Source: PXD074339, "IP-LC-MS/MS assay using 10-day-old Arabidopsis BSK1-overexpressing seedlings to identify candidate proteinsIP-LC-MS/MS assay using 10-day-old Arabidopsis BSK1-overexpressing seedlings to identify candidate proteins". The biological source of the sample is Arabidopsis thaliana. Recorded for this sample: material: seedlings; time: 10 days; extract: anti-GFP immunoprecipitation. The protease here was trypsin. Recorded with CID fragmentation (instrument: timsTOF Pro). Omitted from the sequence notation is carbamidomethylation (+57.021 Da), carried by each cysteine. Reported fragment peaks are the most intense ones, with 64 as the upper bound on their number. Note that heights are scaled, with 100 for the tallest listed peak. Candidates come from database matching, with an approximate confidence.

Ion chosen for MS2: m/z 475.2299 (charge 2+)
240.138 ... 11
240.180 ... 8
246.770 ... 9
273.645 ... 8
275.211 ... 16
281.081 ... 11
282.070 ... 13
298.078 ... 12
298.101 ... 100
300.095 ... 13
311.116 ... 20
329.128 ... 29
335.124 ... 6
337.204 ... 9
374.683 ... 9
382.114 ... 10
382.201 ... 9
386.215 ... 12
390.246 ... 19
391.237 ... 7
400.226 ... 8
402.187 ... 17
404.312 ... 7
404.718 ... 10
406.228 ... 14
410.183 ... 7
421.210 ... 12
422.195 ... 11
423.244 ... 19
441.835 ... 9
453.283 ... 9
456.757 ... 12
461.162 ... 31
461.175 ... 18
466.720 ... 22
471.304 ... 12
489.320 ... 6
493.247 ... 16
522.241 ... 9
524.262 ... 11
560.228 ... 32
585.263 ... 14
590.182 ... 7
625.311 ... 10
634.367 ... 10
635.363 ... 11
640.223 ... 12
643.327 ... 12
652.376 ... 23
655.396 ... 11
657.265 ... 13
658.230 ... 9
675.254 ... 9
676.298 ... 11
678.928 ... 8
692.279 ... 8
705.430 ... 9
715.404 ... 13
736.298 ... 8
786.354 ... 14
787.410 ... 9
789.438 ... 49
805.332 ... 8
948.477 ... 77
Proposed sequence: CHYVN(deam)KK (confidence 0.99)
Mods: deamidation on N5; Chemical formula: C41H64N12O12S; Calculated mass: 948.4487 Da; Mass error: -3.7 ppm; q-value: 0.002; Neutral mass: 948.445 Da
Identified fragments:
m/z 275.211: y2
m/z 298.101: b2
m/z 329.128: b5-H2O++
m/z 390.246: y3
m/z 402.187: b6++
m/z 461.162: b3
m/z 466.720: p-NH3++
m/z 560.228: b4
m/z 652.376: y5
m/z 657.265: b5-H2O
m/z 658.230: b5-NH3
m/z 675.254: b5
m/z 789.438: y6